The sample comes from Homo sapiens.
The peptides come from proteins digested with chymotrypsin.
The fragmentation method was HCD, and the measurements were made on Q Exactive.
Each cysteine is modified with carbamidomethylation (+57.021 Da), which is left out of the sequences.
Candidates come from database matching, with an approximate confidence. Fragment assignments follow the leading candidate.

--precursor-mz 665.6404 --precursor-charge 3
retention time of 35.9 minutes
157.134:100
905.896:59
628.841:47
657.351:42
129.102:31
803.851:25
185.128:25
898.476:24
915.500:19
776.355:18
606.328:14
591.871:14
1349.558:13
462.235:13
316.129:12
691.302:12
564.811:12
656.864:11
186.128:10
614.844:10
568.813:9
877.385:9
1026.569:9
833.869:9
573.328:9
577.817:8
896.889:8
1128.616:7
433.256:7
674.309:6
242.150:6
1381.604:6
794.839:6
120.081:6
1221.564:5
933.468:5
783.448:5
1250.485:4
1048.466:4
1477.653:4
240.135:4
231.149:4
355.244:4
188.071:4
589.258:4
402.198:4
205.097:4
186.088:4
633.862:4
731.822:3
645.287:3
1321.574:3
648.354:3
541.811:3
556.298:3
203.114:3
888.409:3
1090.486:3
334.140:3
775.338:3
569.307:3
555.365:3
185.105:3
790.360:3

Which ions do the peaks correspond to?
a2 at 157.13; b2 at 185.13; y1 at 205.10; b3 at 242.15; y2-18 at 316.13; y2 at 334.14; y3 at 462.24; y10(2+) at 691.30; y12(2+) at 776.36; y13(2+) at 833.87; y14(2+) at 877.39; y15-18(2+) at 896.89; y15(2+) at 905.90; y9 at 1221.56; y10 at 1381.60; y11-17 at 1477.65

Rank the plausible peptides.
  AIGSDGLCCQSREVKEW - 99%

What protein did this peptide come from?
ATP-dependent RNA helicase DDX1 (DDX1, Q92499), residues 103 to 119.

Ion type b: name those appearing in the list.
b2 and b3.